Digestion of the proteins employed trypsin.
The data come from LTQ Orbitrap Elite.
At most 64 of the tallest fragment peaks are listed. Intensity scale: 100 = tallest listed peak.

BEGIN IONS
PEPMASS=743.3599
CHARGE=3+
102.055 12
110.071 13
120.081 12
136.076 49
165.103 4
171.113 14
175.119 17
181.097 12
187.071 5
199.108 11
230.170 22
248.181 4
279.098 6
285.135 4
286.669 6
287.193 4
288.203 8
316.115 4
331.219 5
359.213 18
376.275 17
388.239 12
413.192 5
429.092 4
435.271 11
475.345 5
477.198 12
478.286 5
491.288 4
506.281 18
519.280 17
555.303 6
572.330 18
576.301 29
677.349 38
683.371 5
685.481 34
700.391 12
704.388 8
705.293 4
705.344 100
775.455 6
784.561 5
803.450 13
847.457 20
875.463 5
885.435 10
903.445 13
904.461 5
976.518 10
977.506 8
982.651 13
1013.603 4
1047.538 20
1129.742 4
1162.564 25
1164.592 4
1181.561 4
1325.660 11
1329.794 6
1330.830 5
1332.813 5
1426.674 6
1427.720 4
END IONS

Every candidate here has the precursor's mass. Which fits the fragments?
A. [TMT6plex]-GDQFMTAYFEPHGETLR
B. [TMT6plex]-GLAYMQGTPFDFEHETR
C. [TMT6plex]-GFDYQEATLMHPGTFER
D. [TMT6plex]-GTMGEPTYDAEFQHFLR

D
Matched b and y ions per candidate: 4 for A, 2 for B, 2 for C and 16 for D.

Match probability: 99%
Labelled peaks: y1 (175.119), y2 (288.203), y3 (435.271), y4 (572.330), y4^2 (286.669), y5 (700.391), y6 (847.457), y8 (1047.538), y9 (1162.564), y11 (1426.674), b1 (287.193), b2 (388.239), b3 (519.280), b4 (576.301), b5 (705.344), b7 (903.445), y4-NH3 (555.303), b7-H2O (885.435), a3 (491.288), a5 (677.349), PT-CO internal (171.113), PT-H2O internal (181.097), GE internal (187.071), PT internal (199.108), YD internal (279.098), HF internal (285.135), DAE internal (316.115), FQH internal (413.192), PTYD internal (477.198), Imm-E (102.055), Imm-H (110.071), Imm-F (120.081), Imm-Y (136.076), intact tag (230.170)